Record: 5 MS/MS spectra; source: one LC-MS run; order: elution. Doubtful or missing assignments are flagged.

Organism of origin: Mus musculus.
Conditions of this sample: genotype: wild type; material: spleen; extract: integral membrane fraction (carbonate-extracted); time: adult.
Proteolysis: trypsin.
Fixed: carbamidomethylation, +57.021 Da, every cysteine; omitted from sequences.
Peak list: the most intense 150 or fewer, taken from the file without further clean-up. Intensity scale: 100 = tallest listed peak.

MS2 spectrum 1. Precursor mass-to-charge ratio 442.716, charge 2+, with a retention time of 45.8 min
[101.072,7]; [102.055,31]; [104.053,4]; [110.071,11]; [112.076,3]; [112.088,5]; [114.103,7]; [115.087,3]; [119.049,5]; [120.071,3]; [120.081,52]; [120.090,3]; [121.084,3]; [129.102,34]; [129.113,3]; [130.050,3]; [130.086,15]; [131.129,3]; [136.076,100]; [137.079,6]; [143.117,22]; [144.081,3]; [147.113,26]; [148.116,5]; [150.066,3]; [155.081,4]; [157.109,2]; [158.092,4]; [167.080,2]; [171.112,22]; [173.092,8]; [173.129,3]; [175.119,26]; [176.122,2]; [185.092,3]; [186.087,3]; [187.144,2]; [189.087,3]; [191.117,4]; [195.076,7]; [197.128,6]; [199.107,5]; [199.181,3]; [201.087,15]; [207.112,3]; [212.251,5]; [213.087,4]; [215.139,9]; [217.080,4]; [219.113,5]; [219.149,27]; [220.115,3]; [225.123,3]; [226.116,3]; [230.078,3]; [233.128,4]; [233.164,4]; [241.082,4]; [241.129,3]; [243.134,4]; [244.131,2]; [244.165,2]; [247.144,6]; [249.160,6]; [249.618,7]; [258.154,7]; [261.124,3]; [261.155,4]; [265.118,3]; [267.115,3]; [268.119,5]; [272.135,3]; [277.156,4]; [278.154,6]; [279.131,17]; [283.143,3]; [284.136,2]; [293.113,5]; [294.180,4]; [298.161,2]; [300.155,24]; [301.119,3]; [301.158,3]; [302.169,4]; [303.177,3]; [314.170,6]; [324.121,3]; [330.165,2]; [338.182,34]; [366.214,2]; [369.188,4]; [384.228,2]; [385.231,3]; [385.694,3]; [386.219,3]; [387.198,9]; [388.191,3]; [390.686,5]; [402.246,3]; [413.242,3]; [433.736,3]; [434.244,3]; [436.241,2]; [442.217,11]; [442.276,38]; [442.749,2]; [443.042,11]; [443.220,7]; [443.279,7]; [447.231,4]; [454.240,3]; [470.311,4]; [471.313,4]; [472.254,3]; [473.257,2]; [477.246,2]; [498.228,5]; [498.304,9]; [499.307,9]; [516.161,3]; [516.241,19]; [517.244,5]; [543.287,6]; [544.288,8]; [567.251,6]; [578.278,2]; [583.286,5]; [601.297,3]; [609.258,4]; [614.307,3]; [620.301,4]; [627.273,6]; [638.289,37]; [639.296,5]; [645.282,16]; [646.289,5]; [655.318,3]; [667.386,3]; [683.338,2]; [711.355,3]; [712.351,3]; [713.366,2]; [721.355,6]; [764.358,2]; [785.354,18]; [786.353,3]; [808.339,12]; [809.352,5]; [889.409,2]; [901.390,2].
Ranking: {"RTEEPD[-18.0106]R": "35%", "VFANDYR": "25%", "something else": "40%"}
What each peak is (first sequence): 102.06 [imm E], 112.09 [imm R-NH3], 129.11 [a1], 157.11 [y1-H2O], 158.09 [y1-NH3], 175.12 [y1], 176.12 [y1 isotope], 241.13 [b2-NH3], 249.62 [y4^2+], 258.15 [b2], 272.14 [y2], 369.19 [y3], 387.20 [b3], 498.23 [y4], 516.24 [b4], 517.24 [b4 isotope], 609.26 [y5-H2O], 627.27 [y5]

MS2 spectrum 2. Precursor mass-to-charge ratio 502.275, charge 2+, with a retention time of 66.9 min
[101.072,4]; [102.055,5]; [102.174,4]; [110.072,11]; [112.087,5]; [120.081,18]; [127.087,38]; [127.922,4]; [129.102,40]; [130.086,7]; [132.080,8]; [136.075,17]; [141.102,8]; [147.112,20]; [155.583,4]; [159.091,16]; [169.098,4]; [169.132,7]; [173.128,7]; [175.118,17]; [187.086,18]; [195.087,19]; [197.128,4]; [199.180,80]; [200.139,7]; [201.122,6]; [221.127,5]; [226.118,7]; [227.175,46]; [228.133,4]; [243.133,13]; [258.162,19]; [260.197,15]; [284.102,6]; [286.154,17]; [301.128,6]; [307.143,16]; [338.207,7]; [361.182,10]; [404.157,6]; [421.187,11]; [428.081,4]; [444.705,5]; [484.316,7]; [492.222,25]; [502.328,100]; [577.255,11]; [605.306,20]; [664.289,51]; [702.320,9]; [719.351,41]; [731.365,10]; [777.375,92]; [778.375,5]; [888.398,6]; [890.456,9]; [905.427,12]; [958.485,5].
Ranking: {"LLLSTDS[+27.9949]AR": "85%", "something else": "15%"}
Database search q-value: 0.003
What each peak is: 112.09 [imm R-NH3], 175.12 [y1], 199.18 [a2], 227.18 [b2], 361.18 [y3], 577.26 [y5], 664.29 [y6], 777.38 [y7], 778.38 [y7 isotope], 890.46 [y8]

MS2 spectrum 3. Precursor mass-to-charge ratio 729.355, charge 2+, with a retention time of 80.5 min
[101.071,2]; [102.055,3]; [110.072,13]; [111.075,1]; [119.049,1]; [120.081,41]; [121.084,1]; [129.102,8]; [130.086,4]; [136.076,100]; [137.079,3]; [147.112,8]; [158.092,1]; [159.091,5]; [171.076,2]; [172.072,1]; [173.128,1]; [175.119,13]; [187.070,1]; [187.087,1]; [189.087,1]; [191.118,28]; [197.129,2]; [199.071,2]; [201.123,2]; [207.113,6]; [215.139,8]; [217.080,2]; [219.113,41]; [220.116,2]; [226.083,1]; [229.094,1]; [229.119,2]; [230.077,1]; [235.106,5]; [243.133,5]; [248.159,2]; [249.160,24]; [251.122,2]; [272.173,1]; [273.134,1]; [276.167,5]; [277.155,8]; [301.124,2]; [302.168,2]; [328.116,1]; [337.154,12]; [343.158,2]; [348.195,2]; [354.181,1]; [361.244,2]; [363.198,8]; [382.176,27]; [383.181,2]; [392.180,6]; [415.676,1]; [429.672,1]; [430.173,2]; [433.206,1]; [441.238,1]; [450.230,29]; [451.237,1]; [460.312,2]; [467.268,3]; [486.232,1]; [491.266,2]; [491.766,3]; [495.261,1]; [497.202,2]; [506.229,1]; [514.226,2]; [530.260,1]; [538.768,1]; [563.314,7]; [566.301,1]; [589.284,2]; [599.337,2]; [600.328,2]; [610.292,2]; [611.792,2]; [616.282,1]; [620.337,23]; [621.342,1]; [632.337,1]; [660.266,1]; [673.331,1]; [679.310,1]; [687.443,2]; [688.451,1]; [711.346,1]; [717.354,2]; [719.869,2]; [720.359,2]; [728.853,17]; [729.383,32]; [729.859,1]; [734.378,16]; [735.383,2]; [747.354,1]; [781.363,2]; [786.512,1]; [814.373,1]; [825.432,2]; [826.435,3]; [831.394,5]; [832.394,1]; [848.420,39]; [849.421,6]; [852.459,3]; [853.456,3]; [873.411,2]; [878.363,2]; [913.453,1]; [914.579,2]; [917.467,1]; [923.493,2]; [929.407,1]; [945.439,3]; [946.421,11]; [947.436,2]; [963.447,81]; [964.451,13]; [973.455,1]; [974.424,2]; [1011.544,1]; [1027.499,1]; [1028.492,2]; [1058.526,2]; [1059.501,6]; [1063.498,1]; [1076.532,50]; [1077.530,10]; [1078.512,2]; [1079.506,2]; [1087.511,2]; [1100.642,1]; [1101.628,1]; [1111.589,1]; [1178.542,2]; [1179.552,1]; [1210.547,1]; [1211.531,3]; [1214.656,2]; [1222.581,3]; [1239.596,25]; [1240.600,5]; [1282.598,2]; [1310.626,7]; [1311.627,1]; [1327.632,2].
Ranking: {"FAYLN[+0.9840]NNGISSTR": "99%"}
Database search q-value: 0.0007
What each peak is: 120.08 [imm F], 121.08 [imm F isotope], 136.08 [imm Y], 137.08 [imm Y isotope], 158.09 [y1-NH3], 171.08 [internal ST-H2O], 172.07 [internal NG], 173.13 [internal IS-CO], 175.12 [y1], 189.09 [internal ST], 191.12 [a2], 201.12 [internal IS], 207.11 [internal AY-CO], 219.11 [b2], 220.12 [b2 isotope], 229.09 [internal NN], 229.12 [internal LN[+0.9840]], 230.08 [internal N[+0.9840]N], 235.11 [internal AY], 249.16 [internal YL-CO], 276.17 [y2], 277.16 [internal YL], 343.16 [internal LN[+0.9840]N], 354.18 [a3], 363.20 [y3], 382.18 [b3], 383.18 [b3 isotope], 392.18 [internal YLN[+0.9840]], 433.21 [y4-NH3], 450.23 [y4], 451.24 [y4 isotope], 467.27 [a4], 495.26 [b4], 530.26 [y10-NH3^2+], 538.77 [y10^2+], 563.31 [y5], 610.29 [b5], 611.79 [y11-NH3^2+], 620.34 [y6], 621.34 [y6 isotope], 717.35 [y7-NH3], 734.38 [y7], 735.38 [y7 isotope], 831.39 [y8-NH3], 832.39 [y8-NH3 isotope], 848.42 [y8], 849.42 [y8 isotope], 878.36 [b8-NH3], 945.44 [y9-H2O], 946.42 [y9-NH3], 963.45 [y9], 964.45 [y9 isotope], 1058.53 [y10-H2O], 1059.50 [y10-NH3], 1076.53 [y10], 1077.53 [y10 isotope], 1239.60 [y11], 1240.60 [y11 isotope], 1310.63 [y12], 1311.63 [y12 isotope]

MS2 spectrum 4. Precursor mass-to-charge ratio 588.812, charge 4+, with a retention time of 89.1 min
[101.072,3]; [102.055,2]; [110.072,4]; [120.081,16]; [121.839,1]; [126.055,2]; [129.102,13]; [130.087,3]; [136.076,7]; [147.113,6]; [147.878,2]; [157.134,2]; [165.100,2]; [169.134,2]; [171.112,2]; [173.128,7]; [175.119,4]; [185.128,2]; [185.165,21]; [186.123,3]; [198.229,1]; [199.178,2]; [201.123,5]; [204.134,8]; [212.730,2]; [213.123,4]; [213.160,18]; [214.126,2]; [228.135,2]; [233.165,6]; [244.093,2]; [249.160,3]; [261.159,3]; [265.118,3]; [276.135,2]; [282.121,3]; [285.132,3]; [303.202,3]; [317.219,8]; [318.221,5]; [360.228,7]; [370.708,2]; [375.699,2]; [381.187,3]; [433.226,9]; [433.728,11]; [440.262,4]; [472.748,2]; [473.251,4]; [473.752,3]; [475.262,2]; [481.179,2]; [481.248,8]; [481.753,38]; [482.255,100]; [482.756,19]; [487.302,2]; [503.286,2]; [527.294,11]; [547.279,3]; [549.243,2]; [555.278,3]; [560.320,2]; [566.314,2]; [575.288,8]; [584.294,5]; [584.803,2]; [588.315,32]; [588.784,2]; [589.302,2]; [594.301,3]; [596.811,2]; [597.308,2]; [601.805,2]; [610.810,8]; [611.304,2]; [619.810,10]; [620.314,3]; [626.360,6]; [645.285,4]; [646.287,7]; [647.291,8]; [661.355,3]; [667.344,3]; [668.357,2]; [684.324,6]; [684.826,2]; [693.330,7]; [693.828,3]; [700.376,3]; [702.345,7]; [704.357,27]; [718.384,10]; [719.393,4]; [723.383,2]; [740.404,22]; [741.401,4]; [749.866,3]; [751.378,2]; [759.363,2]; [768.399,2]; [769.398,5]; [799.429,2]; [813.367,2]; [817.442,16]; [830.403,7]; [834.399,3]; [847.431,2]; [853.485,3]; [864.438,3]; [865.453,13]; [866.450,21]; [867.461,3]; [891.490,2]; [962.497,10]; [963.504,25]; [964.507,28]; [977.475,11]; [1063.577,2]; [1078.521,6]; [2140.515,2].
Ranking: {"EYKPHLVDQGAM[+15.9949]LLNVSGHVK isolated at M+1": "98%"}
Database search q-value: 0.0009
What each peak is: 101.07 [imm Q], 102.06 [a1], 110.07 [imm H], 129.10 [y1-H2O], 130.09 [y1-NH3], 136.08 [imm Y], 147.11 [y1], 265.12 [a2], 282.12 [internal SGH], 370.71 [y7^2+], 375.70 [b6-H2O^2+], 381.19 [internal VSGH], 440.26 [y4], 527.29 [y5], 566.31 [y16^3+], 575.29 [b10-H2O^2+], 584.29 [b10^2+], 610.81 [b11-H2O^2+], 611.30 [b11-NH3^2+], 619.81 [b11^2+], 620.31 [b11^2+ isotope], 626.36 [y6], 684.32 [b12-H2O^2+], 684.83 [b12-H2O^2+ isotope], 693.33 [b12^2+], 693.83 [b12^2+ isotope], 723.38 [y7-NH3], 740.40 [y7], 741.40 [y7 isotope], 749.87 [b13^2+], 751.38 [b6-NH3], 768.40 [b6], 769.40 [b6 isotope], 853.49 [y8]

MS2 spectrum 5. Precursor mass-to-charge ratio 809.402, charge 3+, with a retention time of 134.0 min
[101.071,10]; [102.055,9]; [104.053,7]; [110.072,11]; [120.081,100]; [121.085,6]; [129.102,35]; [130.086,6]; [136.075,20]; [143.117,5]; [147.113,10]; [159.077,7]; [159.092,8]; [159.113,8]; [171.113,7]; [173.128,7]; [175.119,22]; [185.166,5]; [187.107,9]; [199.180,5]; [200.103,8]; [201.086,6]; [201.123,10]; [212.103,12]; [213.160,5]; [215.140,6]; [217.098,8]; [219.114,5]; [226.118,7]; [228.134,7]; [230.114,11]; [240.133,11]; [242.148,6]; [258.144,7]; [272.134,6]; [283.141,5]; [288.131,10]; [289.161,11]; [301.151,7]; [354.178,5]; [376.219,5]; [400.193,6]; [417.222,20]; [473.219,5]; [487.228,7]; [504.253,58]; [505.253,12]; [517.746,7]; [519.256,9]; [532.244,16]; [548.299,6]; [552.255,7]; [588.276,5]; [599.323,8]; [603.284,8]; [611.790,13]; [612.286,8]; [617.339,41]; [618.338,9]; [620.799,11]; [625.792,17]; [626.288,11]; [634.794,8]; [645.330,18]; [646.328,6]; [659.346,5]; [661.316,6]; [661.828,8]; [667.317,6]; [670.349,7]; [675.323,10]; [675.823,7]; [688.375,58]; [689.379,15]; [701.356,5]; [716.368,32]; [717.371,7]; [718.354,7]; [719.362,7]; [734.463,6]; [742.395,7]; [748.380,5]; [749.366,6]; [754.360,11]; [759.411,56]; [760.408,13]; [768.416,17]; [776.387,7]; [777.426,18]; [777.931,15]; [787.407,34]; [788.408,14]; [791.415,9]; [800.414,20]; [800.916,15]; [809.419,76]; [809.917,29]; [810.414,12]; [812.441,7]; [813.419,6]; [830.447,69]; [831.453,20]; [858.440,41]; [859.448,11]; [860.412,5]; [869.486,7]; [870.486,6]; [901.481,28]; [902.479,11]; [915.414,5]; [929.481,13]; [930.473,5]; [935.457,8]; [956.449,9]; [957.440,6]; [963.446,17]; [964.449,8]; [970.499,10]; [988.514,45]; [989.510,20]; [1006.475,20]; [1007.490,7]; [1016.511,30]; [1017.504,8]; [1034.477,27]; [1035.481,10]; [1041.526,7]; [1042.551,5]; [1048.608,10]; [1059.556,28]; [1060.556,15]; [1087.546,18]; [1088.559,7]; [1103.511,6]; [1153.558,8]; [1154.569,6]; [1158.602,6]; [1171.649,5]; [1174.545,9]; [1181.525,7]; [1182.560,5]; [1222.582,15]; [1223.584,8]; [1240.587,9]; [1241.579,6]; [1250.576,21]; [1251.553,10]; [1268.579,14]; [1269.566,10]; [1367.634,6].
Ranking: {"KNFESLS[+27.9949]EAFSVASAAAALSQNR": "40%", "KNFES[+27.9949]LSEAFSVASAAAALSQNR": "40%", "KNFESLSEAFS[+27.9949]VASAAAALSQNR": "5%", "something else": "15%"}
What each peak is (first sequence): 101.07 [imm Q], 102.06 [imm E], 120.08 [imm F], 121.09 [imm F isotope], 143.12 [internal VA-CO], 159.08 [internal AS], 159.11 [internal SV-CO], 171.11 [internal VA], 173.13 [internal SL-CO], 175.12 [y1], 187.11 [internal SV], 201.09 [internal EA], 201.12 [internal SL], 212.10 [internal ASA-H2O], 219.11 [internal AF], 226.12 [b2-NH3], 230.11 [internal ASA], 240.13 [internal SVA-H2O], 258.14 [internal SVA], 272.13 [y2-NH3], 289.16 [y2], 301.15 [internal ASAA], 400.19 [y3-NH3], 417.22 [y3], 473.22 [b8-H2O^2+], 487.23 [y4-NH3], 504.25 [y4], 505.25 [y4 isotope], 517.75 [b9^2+], 519.26 [b4], 588.28 [b5-H2O], 599.32 [y5-H2O], 617.34 [y5], 618.34 [y5 isotope], 625.79 [b11-H2O^2+], 626.29 [b11-H2O^2+ isotope], 634.79 [b11^2+], 675.32 [b12-H2O^2+], 675.82 [b12-H2O^2+ isotope], 688.38 [y6], 689.38 [y6 isotope], 701.36 [b6-H2O], 754.36 [b14-H2O^2+], 759.41 [y7], 760.41 [y7 isotope], 812.44 [y8-H2O], 813.42 [y8-NH3], 830.45 [y8], 831.45 [y8 isotope], 901.48 [y9], 902.48 [y9 isotope], 963.45 [b8], 964.45 [b8 isotope], 970.50 [y10-H2O], 988.51 [y10], 989.51 [y10 isotope], 1034.48 [b9], 1035.48 [b9 isotope], 1059.56 [y11], 1060.56 [y11 isotope], 1240.59 [a11], 1250.58 [b11-H2O], 1251.55 [b11-NH3], 1268.58 [b11], 1367.63 [b12]